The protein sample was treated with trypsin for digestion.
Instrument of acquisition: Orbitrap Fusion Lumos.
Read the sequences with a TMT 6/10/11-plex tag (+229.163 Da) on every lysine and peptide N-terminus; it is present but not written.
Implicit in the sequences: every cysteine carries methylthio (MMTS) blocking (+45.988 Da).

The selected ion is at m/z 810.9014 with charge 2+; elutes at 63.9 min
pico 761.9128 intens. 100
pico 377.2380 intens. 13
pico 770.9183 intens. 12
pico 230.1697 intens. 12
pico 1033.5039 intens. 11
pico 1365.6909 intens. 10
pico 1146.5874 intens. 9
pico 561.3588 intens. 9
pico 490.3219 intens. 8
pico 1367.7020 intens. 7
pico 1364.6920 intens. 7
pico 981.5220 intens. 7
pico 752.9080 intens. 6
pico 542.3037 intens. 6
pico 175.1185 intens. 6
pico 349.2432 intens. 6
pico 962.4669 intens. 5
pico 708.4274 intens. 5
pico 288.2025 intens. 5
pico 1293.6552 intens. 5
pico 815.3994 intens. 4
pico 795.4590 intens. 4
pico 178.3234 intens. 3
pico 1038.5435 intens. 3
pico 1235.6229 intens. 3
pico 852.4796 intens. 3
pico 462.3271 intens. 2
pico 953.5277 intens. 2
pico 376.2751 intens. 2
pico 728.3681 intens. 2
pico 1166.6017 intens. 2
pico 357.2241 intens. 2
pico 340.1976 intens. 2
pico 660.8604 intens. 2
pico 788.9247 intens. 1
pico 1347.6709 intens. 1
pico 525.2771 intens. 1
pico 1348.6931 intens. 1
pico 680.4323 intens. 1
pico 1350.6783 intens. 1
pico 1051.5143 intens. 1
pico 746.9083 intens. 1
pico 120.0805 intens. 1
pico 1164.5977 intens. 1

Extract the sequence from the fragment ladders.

The precursor ion (m/z 810.9014, charge 2+) has a neutral mass of 1619.788 Da.

b ions read from the N-terminal end; the starting point is a proton (1.007):
b1 377.2380: +376.2307 = F with the terminal +229.16
b2 490.3219: +113.0839 = L/I
b3 561.3588: +71.0369 = A
b4 708.4274: +147.0686 = F
b5 795.4590: +87.0316 = S
b6 852.4796: +57.0206 = G
b7 981.5220: +129.0424 = E
b8 1038.5435: +57.0215 = G
b9 1166.6017: +128.0582 = Q
Taking water and the last b ion from MH+ leaves 436.18 = a stretch of undetermined residues

So far the sequence reads FLAFSGEGQ<436.18>, with masses in place of the unread parts. Leu and Ile weigh the same, so both are written L.

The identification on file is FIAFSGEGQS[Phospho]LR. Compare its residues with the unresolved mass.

Gap 436.18 -> S[Phospho]LR (436.184)
The whole peptide comes to 1619.791 Da, against 1619.788 measured.

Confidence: 99%
Peak annotations: y1 at 175.1185, y2 at 288.2025, b1 at 377.2380, b2 at 490.3219, b3 at 561.3588, b4 at 708.4274, b5 at 795.4590, b6 at 852.4796, b7 at 981.5220, b8 at 1038.5435, b9 at 1166.6017, y3-H3PO4 at 357.2241, y5-H3PO4 at 542.3037, y7-H3PO4 at 728.3681, y8-H3PO4 at 815.3994, y9-H3PO4 at 962.4669, y10-H3PO4 at 1033.5039, y11-H3PO4 at 1146.5874, b10-H3PO4 at 1235.6229, a1 at 349.2432, a2 at 462.3271, a4 at 680.4323, a7 at 953.5277, precursor-H3PO4^2 at 761.9128, F immonium at 120.0805, cleaved tag at 230.1697